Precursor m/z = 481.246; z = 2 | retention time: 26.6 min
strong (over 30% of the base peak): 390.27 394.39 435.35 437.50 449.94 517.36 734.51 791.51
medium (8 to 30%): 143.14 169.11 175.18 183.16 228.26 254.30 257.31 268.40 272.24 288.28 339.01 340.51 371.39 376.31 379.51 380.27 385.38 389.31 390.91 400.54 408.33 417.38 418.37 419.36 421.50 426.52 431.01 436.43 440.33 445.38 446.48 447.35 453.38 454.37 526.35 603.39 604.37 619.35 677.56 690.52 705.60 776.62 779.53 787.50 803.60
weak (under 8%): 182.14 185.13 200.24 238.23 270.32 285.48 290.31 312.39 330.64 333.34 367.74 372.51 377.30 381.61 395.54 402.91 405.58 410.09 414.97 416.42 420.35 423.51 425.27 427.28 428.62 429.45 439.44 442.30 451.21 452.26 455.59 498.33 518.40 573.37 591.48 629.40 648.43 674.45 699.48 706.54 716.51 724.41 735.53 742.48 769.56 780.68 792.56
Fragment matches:
y1 175.18
y2 288.28
y3 389.31
y4 517.36
y5 677.56
y6 734.51
y7 791.51
b2 228.26
b4 445.38
b5 573.37
b6 674.45
b7 787.50
y2-H2O 270.32
y3-H2O 371.39
y6-H2O 716.51
b7-H2O 769.56
a1 143.14
a2 200.24
a3 257.31
y3-H2O M+1 372.51
y4 M+1 518.40
y6 M+1 735.53
y7 M+1 792.56
Shortlist:
  [Carbamidomethyl]-LGGC[Carbamidomethyl]QTIR - 0.85
Explained intensity: 32% | Backbone bonds with an ion: 7 of 7 | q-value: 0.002 | From protein: Protein timeless (tim, P49021) | Protein positions: 768-775 | Taxon: Drosophila melanogaster | Neutral mass: 960.477 Da

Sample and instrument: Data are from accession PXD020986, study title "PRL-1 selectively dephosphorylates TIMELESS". The biological material was derived from Drosophila melanogaster. Conditions of this sample: strain: S2; material: cells, immunoprecipitated gel band. Enzymatic digestion was performed using trypsin. Tandem mass spectra were obtained on LTQ Orbitrap Elite by means of CID fragmentation. Fragments were measured at unit resolution, so match them within 0.5 m/z.